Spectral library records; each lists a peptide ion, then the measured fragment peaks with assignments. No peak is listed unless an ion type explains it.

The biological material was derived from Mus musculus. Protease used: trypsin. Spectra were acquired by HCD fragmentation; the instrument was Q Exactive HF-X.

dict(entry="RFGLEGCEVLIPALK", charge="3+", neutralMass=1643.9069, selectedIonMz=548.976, mz_array=np.array([129.1027, 147.1140, 169.0976, 260.1979, 282.1820, 331.2349, 395.2631, 428.2872, 474.2843, 541.3721, 603.3230, 654.4559, 660.3441, 753.5235, 763.3578, 864.4000, 892.3948, 991.4739]), intensity_array=np.array([165, 47, 200, 128, 183, 67, 57, 999, 126, 272, 115, 368, 187, 129, 211, 173, 583, 209]), label=["y1-H2O", "y1", "PA internal", "y2", "IPA internal", "y3", "LIPA internal", "y4", "b4", "y5", "b5", "y6", "b6", "y7", "b7", "a8", "b8", "b9"])
Probability: 99%

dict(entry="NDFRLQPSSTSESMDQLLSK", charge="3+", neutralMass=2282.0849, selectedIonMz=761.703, mz_array=np.array([157.0970, 171.0762, 185.0926, 189.0871, 202.0823, 217.0818, 226.1190, 230.0772, 234.1444, 347.2289, 387.6985, 436.2236, 460.3131, 479.7387, 533.2473, 545.3221, 588.3710, 646.3329, 703.3981, 755.3502, 757.3631, 774.3890, 834.4391, 903.4548, 921.4711, 958.4766, 1027.5012, 1032.4921, 1045.4980, 1050.5166, 1137.5490, 1146.5508, 1238.5861, 1325.6199, 1362.6172]), intensity_array=np.array([54, 76, 81, 60, 60, 59, 62, 82, 253, 158, 62, 49, 90, 58, 80, 158, 109, 113, 227, 99, 101, 999, 176, 49, 446, 210, 88, 56, 124, 218, 259, 68, 108, 103, 46]), label=["PS-CO internal", "ST-H2O internal", "PS internal", "ST internal", "a2", "SE internal", "QP internal", "b2", "y2", "y3", "b6^2", "b7^2", "y4", "b8^2", "b4", "FRLQ internal", "y5", "b5", "y6", "y14^2", "b6-NH3", "b6", "y7", "y8-H2O", "y8", "b8", "y18^2", "y9-H2O", "b9", "y9", "y10", "b10", "y11", "y12", "b12"])
Probability: 99%